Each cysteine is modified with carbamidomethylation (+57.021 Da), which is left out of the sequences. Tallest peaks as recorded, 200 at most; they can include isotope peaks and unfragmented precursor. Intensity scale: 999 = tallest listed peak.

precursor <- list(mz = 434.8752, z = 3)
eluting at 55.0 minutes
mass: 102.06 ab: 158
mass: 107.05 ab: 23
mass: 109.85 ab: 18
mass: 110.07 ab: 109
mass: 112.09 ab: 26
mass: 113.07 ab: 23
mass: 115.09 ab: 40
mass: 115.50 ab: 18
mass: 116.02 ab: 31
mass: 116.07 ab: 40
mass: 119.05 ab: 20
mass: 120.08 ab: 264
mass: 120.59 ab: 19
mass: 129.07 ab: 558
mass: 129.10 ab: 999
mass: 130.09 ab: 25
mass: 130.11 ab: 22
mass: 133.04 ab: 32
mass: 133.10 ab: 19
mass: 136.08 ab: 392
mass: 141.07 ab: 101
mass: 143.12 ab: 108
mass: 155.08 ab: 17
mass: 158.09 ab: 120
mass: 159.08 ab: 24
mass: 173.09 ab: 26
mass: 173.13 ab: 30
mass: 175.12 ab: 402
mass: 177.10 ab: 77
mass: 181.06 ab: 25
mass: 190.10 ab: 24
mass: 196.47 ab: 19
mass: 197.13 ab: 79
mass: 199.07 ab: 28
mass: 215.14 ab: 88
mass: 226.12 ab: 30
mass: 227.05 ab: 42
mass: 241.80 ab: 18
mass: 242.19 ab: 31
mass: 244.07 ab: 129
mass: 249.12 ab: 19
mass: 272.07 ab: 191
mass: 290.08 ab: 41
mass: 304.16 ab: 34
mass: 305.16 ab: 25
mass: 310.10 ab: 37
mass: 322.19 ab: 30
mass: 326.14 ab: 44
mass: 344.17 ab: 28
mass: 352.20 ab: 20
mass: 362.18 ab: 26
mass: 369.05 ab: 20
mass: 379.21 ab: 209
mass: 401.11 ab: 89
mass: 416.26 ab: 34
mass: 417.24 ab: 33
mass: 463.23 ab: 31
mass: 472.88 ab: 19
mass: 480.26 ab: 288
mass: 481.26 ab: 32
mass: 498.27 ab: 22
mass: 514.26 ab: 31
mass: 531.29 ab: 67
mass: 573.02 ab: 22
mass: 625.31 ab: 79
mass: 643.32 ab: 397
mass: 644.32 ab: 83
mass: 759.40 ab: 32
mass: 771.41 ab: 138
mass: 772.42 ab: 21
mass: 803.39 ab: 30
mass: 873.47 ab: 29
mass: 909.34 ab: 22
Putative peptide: ECEIKYTGFR - near certain, 99%
Chemical formula: C57H87N15O18S; Calculated monoisotopic mass: 1301.6074 Da; Mass error: -2.8 ppm; Intensity explained: 50%; Cleavages seen: 7 of 9; Source protein: Core-binding factor subunit beta (CBFB, Q13951); Protein positions: 24-33; Taxon: Homo sapiens; Residues whose order the peaks leave open: E1-C2, E3-I4
Assignments:
y1	175.12
y5	643.32
immonium Y	136.08
y4	480.26
immonium F	120.08
y3	379.21
b2-H2O	272.07
a1	102.06
y6	771.41
y1-NH3	158.09
int TG-H2O	141.07
b3-H2O	401.11
y5 M+1	644.32
y5-H2O	625.31
b2	290.08
immonium C(cam)	133.04
y4 M+1	481.26
int IK	242.19
y4-NH3	463.23
y2	322.19
immonium R-NH3	112.09
y3-NH3	362.18
y2-NH3	305.16
int TG	159.08
y8-H2O^2	498.27
y6 M+1	772.42

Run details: Material from Homo sapiens was analysed. Sample details: material: peripheral blood mononuclear cells; treatment: untreated control; extract: cytoplasmic proteins; method: LC-MS/MS, Q Exactive. The proteins underwent trypsin digestion. Fragmented by HCD.